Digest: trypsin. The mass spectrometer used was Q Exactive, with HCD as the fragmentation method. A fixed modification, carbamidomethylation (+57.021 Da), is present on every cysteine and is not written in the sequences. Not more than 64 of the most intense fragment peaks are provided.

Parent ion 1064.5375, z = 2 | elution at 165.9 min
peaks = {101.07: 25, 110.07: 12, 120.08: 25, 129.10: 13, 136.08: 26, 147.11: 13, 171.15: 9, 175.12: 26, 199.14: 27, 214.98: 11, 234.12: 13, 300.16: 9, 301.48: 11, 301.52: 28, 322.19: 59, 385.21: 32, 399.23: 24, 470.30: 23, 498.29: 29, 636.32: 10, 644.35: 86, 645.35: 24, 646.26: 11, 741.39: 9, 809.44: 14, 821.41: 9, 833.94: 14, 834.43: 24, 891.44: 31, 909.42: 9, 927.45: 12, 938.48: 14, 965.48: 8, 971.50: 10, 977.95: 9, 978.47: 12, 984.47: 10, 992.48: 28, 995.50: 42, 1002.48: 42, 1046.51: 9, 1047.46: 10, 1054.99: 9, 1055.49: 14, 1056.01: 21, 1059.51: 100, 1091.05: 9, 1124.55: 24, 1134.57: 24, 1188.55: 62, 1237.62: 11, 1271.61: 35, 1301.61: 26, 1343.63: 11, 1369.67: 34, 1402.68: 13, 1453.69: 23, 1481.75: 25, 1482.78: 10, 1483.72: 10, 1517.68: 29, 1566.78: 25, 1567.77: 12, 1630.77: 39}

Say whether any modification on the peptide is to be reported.
Reportable modification: yes; oxidation on M14.

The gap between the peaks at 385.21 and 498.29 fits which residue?
The gap is 113.08, which matches leucine or isoleucine (L/I), residue mass 113.08.

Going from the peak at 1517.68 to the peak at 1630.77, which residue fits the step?
The gap equals 113.09 and corresponds to leucine or isoleucine (L/I), which has a residue mass of 113.08.

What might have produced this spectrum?
VVEGILDTLEGPNM(+15.99)PPFQR
Est. probability: 99%
Also possible: none in contention

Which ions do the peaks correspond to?
ion	m/z
y9	1059.51
y5	644.35
y10	1188.55
y9-64	995.50
y8	1002.48
y14	1630.77
b4	385.21
b5	498.29
y13	1517.68
b2	199.14
y11	1301.61
y1	175.12
y14-64	1566.78
Imm-Q	101.07
Imm-F	120.08
y10-64	1124.55
internal VEGI	399.23
a5	470.30
p-17(2+)	1056.01
y8-64	938.48
b8-18	809.44
y12	1402.68
internal EGI	300.16
a2	171.15
y17(2+)	965.48

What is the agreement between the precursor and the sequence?
Calculated m/z: 1064.5408; error: -3.1 ppm.

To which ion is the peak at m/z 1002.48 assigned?
m/z 1002.48 is assigned as y8, that is, the last 8 residues (PNMPPFQR), charge 1+.

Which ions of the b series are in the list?
b2, b4 and b5.